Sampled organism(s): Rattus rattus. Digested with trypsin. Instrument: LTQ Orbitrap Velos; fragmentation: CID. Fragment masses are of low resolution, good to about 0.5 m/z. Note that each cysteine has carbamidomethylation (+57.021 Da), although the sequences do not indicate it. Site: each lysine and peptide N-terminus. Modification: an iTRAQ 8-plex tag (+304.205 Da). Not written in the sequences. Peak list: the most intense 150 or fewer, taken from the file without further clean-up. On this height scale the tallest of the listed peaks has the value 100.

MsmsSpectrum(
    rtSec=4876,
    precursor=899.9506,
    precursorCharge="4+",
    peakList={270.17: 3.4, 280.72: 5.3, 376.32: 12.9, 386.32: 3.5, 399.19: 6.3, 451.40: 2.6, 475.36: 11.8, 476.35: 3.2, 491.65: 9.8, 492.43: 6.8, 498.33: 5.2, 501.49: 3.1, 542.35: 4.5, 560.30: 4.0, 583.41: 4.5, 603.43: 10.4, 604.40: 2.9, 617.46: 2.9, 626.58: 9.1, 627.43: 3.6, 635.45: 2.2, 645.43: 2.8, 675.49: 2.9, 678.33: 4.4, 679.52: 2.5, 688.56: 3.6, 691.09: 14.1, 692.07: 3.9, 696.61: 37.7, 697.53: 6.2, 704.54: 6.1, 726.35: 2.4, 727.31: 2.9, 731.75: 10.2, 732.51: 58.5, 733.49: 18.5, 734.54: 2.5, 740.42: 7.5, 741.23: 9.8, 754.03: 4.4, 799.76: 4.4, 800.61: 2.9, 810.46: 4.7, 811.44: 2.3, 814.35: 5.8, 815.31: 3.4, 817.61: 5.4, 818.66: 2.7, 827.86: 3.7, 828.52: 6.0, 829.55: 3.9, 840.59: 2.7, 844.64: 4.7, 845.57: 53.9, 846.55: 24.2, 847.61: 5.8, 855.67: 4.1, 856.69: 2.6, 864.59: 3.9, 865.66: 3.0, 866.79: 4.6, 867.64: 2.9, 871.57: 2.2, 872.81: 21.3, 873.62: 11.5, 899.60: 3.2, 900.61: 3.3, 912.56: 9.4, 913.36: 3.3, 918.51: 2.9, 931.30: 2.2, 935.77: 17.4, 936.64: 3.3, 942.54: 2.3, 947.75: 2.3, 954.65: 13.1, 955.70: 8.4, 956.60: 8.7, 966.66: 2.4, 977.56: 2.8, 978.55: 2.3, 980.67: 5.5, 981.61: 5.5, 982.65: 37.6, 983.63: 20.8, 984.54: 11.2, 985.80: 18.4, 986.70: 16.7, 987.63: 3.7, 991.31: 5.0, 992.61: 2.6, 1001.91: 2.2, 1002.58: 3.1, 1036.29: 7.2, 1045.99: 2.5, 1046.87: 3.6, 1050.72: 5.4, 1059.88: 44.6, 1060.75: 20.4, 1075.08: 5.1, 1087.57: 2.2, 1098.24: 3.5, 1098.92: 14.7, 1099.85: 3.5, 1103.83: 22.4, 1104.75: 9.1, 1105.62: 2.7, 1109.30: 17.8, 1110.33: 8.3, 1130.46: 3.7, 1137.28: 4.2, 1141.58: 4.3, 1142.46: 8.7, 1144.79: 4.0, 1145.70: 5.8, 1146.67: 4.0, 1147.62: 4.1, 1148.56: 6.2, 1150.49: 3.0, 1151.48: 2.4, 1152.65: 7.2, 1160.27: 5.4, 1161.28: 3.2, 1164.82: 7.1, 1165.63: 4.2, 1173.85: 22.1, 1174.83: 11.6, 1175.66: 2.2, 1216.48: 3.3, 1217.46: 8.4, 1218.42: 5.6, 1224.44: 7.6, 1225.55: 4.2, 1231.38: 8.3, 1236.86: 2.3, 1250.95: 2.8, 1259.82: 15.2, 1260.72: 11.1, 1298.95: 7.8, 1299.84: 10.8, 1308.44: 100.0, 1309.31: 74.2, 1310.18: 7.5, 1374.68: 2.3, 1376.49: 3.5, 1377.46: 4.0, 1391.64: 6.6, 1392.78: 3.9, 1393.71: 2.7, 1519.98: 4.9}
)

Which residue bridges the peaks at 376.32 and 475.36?
Gap of 99.04 observed, consistent with residue mass 99.07 for valine (V).

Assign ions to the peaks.
b_1 = 376.32 | b_2 = 475.36 | b_2 13C = 476.35 | y_4-H2O = 542.35 | y_4 = 560.30 | b_3 = 603.43 | b_3 13C = 604.40 | b_9²⁺ = 626.58 | b_10²⁺ = 691.09 | y_11²⁺ = 696.61 | b_4 = 732.51 | b_4 13C = 733.49 | b_5-NH3 = 828.52 | b_5-NH3 13C = 829.55 | b_5 = 845.57 | b_5 13C = 846.55 | y_22³⁺ = 872.81 | y_15²⁺ = 935.77 | a_6 = 954.65 | b_6 = 982.65 | b_6 13C = 983.63 | y_8 = 1002.58 | y_17²⁺ = 1059.88 | b_17²⁺ = 1103.83 | y_18²⁺ = 1109.30 | y_9-H2O = 1147.62 | y_9-NH3 = 1148.56 | y_19²⁺ = 1173.85 | y_20²⁺ = 1231.38 | y_21²⁺ = 1259.82 | y_22²⁺ = 1308.44

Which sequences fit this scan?
1) AVQEIHPGDEVFTSYIDLLYPTEDRNDR, 99%